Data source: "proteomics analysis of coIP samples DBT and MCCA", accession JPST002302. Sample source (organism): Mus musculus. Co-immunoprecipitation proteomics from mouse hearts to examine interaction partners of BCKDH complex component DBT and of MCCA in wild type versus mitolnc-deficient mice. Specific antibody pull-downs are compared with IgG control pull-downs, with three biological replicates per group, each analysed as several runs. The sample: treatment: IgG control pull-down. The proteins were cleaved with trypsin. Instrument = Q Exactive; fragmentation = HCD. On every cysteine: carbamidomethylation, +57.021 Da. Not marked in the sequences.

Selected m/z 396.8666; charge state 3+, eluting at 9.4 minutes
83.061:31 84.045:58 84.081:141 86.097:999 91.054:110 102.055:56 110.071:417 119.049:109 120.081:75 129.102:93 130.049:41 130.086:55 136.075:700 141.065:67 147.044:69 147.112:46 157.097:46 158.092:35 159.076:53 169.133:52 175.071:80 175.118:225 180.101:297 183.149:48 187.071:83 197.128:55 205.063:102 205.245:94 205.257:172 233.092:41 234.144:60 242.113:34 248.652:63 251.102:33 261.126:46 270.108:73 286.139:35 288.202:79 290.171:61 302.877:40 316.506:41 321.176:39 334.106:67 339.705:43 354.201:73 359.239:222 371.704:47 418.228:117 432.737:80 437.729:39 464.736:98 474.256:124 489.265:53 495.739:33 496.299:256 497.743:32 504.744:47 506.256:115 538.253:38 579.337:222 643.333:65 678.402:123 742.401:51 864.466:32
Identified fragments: 175.118 y1, 288.202 y2, 359.239 y3, 496.299 y4, 248.652 y4^2+, 643.333 y5, 742.401 y6, 371.704 y6^2+, 464.736 y8^2+, 538.253 y9^2+, 261.126 b2, 158.092 y1-NH3, 579.337 y5-CH4SO, 678.402 y6-CH4SO, 339.705 y6-CH4SO^2+, 864.466 y8-CH4SO, 432.737 y8-CH4SO^2+, 506.256 y9-CH4SO^2+, 197.128 b2-CH4SO, 286.139 int(GEV), 334.106 int(M(ox)GE), 84.045 imm(E-H2O), 86.097 imm(L/I), 102.055 imm(E), 110.071 imm(H)
Candidate sequences: {"IM(ox)GEVM(ox)HALR": "almost certain"}
Monoisotopic mass: 1187.5791 Da | Error: -0.9 ppm | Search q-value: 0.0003 | Source protein: LIM domain-binding protein 3 (Ldb3, Q9JKS4) | Position in protein: 613-622 | Species: Mus musculus | Residues whose order the peaks leave open: G3-E4